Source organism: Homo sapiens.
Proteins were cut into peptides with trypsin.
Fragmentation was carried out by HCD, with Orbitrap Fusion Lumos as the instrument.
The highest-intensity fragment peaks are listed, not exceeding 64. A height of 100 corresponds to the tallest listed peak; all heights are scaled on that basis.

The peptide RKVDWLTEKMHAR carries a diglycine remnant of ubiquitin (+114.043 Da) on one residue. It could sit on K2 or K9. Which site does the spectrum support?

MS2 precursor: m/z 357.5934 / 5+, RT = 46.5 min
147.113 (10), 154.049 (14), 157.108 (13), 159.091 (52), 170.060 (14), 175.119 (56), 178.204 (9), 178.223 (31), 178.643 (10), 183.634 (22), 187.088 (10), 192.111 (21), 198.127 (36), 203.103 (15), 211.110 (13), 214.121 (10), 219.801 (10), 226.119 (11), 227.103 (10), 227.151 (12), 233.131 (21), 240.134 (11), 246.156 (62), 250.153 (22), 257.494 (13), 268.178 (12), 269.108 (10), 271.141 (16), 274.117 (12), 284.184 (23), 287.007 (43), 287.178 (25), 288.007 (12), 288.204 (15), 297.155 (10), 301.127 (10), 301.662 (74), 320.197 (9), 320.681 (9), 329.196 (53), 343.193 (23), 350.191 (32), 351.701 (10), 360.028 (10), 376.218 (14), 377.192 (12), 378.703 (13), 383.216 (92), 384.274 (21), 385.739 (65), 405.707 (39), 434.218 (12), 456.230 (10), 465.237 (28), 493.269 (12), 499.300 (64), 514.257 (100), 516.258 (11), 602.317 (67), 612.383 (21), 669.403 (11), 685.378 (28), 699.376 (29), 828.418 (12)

The ions b5++ at 343.193, b4+ at 499.300 and b5+ at 685.378 fit K9 and not K2. The site is K9, and the peptide is written RKVDWLTEK(gg)MHAR.

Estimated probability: 99%
Annotation:
514.257 → y4+
383.216 → y3+
499.300 → b4+
246.156 → y2+
175.119 → y1+
159.091 → imm. W
685.378 → b5+
343.193 → b5++
183.634 → b3-H2O++
250.153 → b4++
192.111 → y3++
384.274 → b3+
157.108 → y1-H2O+
378.703 → y5++
434.218 → y6-H2O++
268.178 → b2-NH3+